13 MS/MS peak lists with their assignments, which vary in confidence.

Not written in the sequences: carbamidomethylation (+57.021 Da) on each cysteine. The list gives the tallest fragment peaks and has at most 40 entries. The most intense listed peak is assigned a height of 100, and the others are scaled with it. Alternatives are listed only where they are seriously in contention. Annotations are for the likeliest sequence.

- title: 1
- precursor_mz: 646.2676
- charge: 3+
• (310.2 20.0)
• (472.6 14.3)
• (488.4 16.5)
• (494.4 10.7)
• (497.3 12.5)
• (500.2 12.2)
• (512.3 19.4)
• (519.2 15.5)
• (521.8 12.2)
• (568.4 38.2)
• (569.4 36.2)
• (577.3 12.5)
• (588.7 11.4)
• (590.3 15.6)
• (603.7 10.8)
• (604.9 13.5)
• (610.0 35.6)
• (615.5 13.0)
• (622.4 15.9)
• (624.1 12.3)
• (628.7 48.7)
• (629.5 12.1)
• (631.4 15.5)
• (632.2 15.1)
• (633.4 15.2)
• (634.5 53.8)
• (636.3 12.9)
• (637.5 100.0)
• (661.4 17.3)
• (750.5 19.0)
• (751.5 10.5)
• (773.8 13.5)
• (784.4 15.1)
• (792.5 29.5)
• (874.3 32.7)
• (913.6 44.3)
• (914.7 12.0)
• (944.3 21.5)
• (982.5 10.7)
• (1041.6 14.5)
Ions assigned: none made
Possible peptides: unidentified

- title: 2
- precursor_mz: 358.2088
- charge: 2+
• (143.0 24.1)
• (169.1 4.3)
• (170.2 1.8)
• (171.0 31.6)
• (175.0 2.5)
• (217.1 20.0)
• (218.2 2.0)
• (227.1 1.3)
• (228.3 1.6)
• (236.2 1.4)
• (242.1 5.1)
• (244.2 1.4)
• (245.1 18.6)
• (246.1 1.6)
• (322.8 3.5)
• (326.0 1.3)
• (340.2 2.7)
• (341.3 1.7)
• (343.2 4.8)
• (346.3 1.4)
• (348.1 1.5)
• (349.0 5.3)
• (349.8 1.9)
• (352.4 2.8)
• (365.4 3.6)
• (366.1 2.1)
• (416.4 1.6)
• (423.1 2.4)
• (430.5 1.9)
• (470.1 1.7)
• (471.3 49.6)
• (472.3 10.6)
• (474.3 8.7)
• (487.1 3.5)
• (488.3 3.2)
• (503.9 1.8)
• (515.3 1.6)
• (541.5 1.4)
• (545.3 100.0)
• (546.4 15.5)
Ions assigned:
245.1	y5^2+
545.3	y6 +G
171.0	b1 +[+42.0106]-K
471.3	y5-NH3
352.4	b4-H2O
143.0	a1
472.3	y5-NH3 13C
546.4	y6 13C
Possible peptides:
* [+42.0106]-KGAAQAK (prob. 35%)
* AVADAIR (prob. 20%)
Another sequence also explains some of the peaks.

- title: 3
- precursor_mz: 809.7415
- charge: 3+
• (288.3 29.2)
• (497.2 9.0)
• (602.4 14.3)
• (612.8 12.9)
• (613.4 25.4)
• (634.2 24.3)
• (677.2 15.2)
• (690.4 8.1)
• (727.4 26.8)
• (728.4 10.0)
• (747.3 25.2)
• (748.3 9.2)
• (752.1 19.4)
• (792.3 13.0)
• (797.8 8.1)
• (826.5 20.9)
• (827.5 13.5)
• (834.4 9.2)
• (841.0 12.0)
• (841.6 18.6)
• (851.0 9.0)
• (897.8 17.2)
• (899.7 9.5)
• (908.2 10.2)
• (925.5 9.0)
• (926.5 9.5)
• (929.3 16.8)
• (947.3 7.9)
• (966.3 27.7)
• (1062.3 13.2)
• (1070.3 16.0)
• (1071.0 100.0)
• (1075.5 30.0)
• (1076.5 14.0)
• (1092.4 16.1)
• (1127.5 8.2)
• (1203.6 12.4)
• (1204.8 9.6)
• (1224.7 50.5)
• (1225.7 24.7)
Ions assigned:
288.3	y2 +LR
613.4	y5 +PLD
727.4	y6 +N
826.5	y7 +V
925.5	y8 +V
1224.7	y11 +PSD
612.8	y11^2+
677.2	y12^2+ +K
797.8	y14^2+ +IQ
841.0	y15^2+ +S
897.8	y16^2+ +I
966.3	y17^2+ +H
690.4	y18^3+ +H
497.2	b4
634.2	b5 +H
747.3	b6 +I
834.4	b7 +S
947.3	b8 +I
1075.5	b9 +Q
1203.6	b10 +K
602.4	b10^2+
851.0	b15^2+
908.2	b16^2+ +N
1071.0	b19^2+ +PLD
929.3	b8-H2O
752.1	b13^2+ or b20^3+
1127.5	y10 or b20^2+
728.4	y6 13C
748.3	b6 13C
827.5	y7 13C
1076.5	b9 13C
1204.8	b10 13C
1225.7	y11 13C
Possible peptides:
* [-17.0265]-CSEHHISIQKPSDVVNPLDLR (prob. 99%)
Mods: ammonia loss on the N-terminus
Elemental formula: C104H167N31O34S
Calculated monoisotopic mass: 2426.2012 Da

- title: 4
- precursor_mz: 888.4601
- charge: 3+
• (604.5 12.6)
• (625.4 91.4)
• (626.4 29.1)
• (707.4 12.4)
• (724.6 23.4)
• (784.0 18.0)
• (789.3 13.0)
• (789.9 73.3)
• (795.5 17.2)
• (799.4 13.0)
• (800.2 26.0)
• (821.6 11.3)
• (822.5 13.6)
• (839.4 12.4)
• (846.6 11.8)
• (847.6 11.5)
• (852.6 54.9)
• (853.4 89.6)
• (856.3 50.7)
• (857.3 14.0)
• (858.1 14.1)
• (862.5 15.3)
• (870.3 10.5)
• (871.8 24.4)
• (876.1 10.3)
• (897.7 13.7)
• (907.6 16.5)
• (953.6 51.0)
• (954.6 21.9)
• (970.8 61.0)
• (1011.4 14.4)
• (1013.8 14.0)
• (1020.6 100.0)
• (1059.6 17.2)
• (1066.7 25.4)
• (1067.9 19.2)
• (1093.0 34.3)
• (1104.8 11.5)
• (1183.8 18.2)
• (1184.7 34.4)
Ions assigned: none made
Possible peptides: unassigned

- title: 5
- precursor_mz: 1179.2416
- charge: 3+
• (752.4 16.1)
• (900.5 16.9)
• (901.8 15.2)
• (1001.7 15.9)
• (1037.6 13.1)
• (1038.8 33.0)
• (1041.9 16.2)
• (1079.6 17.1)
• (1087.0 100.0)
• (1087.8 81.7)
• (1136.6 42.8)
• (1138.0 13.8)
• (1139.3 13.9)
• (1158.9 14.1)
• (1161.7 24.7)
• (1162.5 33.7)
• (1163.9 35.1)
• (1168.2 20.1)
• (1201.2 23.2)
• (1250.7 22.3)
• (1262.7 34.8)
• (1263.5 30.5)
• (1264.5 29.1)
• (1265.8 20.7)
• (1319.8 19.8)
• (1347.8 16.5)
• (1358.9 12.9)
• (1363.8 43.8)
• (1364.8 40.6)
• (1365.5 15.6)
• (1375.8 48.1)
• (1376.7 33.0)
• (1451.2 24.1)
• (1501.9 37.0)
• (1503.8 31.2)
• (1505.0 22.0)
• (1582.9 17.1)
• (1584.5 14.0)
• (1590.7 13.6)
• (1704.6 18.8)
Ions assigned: none made
Possible peptides: unknown

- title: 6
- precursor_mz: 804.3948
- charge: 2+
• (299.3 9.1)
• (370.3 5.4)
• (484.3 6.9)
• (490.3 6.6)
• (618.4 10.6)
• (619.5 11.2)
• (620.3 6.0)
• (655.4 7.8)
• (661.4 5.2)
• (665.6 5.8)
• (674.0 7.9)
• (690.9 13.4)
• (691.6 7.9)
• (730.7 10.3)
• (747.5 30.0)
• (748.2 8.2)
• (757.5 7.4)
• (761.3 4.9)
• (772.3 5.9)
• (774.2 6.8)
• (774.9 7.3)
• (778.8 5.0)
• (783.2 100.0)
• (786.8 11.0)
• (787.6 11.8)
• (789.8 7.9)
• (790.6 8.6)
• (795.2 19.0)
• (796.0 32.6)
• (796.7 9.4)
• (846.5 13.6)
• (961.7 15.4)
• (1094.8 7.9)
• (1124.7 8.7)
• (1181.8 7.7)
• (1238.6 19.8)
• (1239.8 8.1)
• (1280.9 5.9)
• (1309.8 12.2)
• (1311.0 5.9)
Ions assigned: none made
Possible peptides: no reliable match

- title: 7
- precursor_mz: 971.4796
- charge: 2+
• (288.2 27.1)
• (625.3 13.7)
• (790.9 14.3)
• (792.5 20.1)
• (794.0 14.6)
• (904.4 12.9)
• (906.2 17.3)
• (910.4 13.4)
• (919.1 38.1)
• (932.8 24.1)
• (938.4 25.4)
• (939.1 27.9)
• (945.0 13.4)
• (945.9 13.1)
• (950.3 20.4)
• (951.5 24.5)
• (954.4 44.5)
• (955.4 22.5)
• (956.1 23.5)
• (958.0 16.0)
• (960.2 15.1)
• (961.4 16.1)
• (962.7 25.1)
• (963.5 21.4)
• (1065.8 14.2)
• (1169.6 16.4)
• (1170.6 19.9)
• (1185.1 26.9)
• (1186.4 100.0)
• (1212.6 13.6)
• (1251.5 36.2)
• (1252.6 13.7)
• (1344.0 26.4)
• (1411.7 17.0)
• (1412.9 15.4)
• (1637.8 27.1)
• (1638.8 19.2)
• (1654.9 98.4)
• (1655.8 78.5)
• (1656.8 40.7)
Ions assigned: none made
Possible peptides: unknown

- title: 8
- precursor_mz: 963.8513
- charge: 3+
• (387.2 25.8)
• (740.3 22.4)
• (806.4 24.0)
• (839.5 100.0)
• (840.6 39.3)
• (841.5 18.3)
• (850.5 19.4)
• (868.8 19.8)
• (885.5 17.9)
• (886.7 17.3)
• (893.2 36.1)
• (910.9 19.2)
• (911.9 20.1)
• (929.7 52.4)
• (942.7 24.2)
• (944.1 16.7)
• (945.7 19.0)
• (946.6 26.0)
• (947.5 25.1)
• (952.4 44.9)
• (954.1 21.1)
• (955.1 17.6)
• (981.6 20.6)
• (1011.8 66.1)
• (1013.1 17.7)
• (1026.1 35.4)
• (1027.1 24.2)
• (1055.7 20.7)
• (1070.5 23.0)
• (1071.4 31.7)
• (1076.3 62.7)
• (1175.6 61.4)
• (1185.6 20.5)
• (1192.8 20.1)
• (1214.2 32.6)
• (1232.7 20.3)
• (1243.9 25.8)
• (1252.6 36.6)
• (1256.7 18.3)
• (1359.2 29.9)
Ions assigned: none made
Possible peptides: unidentified

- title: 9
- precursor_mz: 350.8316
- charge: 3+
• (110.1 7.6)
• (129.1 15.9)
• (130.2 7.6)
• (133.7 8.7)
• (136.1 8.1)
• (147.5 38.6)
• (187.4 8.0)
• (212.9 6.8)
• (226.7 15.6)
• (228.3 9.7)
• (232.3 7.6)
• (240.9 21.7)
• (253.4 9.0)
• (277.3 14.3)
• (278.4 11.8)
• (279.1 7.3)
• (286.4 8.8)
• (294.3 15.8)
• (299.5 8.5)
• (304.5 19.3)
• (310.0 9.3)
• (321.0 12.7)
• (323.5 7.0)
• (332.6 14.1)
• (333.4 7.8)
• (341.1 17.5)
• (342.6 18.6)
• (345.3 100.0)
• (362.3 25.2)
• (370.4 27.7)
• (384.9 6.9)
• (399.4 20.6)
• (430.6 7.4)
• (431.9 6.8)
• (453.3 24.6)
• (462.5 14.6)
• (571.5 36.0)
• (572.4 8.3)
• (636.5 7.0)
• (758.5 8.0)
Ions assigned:
147.5	y1 +K
571.5	y4 +TCY
286.4	y4^2+
294.3	b2 +RH
240.9	b4^2+ +GE
370.4	y6-H2O^2+
323.5	a3
277.3	b2-NH3 or y4-H2O^2+
345.3	p-H2O^3+
110.1	imm(H)
136.1	imm(Y)
572.4	y4 13C
Possible peptides:
* RHGETCYK (prob. 90%)
Mods: only the fixed ones
Elemental formula: C43H67N15O14S
Calculated monoisotopic mass: 1049.4713 Da

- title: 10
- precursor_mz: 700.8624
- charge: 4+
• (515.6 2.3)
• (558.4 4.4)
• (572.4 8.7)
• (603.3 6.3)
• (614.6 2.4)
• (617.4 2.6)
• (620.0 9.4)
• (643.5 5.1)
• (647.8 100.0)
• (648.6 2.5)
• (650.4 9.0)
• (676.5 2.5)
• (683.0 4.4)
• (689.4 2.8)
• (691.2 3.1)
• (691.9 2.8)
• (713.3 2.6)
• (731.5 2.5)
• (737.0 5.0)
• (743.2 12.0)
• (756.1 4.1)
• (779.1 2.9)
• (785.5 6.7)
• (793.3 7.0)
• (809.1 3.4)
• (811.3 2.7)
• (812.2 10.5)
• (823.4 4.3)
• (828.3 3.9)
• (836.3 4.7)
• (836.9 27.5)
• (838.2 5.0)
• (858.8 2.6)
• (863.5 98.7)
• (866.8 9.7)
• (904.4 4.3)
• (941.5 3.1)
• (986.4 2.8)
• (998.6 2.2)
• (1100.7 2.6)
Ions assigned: none made
Possible peptides: not identified

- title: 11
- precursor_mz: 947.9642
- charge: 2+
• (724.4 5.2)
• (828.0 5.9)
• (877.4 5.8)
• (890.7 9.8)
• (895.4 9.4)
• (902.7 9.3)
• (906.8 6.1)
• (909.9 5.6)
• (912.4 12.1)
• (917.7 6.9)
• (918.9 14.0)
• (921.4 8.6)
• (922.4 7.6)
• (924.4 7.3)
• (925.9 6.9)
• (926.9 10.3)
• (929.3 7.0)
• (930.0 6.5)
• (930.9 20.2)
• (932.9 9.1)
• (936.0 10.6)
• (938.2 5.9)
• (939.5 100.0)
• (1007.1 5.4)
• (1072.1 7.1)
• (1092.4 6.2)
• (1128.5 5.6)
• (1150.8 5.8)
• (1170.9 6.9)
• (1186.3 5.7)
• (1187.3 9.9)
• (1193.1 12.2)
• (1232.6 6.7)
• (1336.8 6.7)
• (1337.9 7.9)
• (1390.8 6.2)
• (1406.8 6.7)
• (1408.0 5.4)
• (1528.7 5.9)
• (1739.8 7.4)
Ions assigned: none made
Possible peptides: unidentified

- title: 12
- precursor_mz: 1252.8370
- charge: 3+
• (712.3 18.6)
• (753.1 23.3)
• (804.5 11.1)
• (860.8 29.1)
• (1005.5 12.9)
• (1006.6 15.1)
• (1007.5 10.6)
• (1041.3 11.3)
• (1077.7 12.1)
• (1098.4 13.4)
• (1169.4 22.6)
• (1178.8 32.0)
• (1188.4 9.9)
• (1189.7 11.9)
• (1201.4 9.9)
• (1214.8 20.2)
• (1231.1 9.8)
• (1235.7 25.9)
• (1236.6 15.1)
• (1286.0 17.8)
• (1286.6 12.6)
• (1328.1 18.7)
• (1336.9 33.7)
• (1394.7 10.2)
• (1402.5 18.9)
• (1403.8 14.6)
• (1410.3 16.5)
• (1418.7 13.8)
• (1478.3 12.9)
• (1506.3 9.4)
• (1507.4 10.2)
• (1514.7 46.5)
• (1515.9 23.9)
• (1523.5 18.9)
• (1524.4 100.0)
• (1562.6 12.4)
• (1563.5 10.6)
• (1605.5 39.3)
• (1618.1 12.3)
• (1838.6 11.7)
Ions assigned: none made
Possible peptides: unassigned

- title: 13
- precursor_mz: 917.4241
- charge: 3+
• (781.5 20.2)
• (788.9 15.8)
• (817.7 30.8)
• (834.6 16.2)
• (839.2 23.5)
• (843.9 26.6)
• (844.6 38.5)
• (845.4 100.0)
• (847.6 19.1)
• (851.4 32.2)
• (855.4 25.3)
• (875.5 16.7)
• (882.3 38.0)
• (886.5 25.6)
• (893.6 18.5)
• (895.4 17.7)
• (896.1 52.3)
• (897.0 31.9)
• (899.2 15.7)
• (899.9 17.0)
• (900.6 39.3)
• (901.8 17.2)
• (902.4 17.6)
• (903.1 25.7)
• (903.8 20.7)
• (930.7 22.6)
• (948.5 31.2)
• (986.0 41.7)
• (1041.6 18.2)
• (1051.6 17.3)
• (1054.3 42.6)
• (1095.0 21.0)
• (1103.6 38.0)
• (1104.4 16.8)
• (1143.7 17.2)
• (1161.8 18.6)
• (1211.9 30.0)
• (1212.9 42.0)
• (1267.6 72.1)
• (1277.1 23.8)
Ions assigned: none made
Possible peptides: none found

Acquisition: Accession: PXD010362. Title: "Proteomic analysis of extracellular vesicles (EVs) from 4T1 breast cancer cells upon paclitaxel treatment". This one is from Mus musculus. Analysis was carried out on LTQ Orbitrap Elite. Fragment tolerance: 0.5 m/z.